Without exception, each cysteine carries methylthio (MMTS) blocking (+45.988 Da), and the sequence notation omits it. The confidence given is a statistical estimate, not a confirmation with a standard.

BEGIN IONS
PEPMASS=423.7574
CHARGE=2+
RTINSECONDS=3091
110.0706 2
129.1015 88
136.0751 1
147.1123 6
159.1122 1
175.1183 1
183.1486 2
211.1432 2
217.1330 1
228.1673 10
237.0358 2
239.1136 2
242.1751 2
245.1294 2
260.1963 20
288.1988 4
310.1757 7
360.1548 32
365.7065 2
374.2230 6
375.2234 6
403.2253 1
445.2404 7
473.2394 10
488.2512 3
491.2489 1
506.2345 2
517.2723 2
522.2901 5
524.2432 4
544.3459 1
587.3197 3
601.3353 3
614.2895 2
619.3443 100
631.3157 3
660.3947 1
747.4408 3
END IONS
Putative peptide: VKPFDIK, probability 99%
Elemental formula: C41H67N9O10
Theoretical neutral mass: 845.5011 Da
Mass error: -1.0 ppm
Explained intensity: 89%
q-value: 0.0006
Precursor neutral mass: 845.500 Da
Peaks accounted for: 129.1015 [y1-H2O] | 147.1123 [y1] | 211.1432 [b2-NH3] | 217.1330 [PF-CO internal] | 228.1673 [b2] | 245.1294 [PF internal] | 260.1963 [y2] | 310.1757 [y5^2+] | 360.1548 [PFD internal] | 365.7065 [y6-NH3^2+] | 374.2230 [y6^2+] | 375.2234 [y3] | 473.2394 [PFDI internal] | 488.2512 [KPFD internal] | 522.2901 [y4] | 587.3197 [b5] | 601.3353 [y5-H2O] | 619.3443 [y5] | 747.4408 [y6]

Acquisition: The digestion used trypsin. The experiment used LTQ Orbitrap Elite as its mass spectrometer.